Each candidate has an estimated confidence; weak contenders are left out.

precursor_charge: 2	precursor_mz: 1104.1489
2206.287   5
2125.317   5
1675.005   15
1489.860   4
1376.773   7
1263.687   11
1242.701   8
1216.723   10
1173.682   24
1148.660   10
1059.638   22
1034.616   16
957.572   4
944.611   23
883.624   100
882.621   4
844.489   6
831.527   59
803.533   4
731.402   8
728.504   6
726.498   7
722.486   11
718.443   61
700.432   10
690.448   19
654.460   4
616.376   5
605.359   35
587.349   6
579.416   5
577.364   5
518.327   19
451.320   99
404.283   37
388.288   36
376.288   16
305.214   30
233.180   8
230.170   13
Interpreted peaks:
| m/z | ion |
|---|---|
| 305.214 | whole tag |
| 376.288 | a1 |
| 404.283 | b1 |
| 451.320 | y1 |
| 518.327 | b2 |
| 577.364 | a3 |
| 587.349 | b3-H2O |
| 605.359 | b3 |
| 690.448 | a4 |
| 700.432 | b4-H2O |
| 718.443 | b4 |
| 803.533 | a5 |
| 831.527 | b5 |
| 883.624 | y2 |
| 944.611 | b6 |
| 1034.616 | y3 |
| 1059.638 | b7 |
| 1148.660 | y4 |
| 1173.682 | b8 |
| 1263.687 | y5 |
| 1376.773 | y6 |
| 1489.860 | y7 |
Call: (tmtpro)-VNSIIIDNC(triox)K(tmtpro)K(tmtpro)
Estimated probability: 90%
PTMs: a TMTpro tag on the N-terminus, trioxidation on C9, a TMTpro tag on K10 and a TMTpro tag on K11
Theoretical neutral mass: 2206.2813 Da
Intensity explained: 79%
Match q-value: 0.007
Organism: Homo sapiens

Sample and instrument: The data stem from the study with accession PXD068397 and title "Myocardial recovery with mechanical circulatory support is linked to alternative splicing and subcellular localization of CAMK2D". This sample is of Homo sapiens origin. Digestion of the proteins employed trypsin. What were the spectra measured on? Q Exactive HF-X. Fragment peaks have been charge-reduced to 1+ wherever their charge could be determined.